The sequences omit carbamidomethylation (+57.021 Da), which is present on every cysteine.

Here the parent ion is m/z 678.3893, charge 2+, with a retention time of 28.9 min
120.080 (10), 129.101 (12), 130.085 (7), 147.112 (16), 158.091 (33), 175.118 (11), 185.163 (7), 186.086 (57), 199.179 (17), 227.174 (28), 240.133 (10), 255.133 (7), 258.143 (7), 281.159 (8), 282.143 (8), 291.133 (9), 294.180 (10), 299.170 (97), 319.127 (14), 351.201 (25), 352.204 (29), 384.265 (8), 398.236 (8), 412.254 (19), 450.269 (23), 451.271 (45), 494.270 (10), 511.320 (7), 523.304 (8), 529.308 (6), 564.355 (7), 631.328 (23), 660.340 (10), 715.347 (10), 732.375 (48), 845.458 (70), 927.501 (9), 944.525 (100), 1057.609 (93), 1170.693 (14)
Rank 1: unidentified
Neutral mass: 1354.764 Da

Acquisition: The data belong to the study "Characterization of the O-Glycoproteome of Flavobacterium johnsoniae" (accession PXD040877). Taxon: Flavobacterium johnsoniae UW101. Digested with trypsin. These spectra were measured on Orbitrap Fusion Lumos.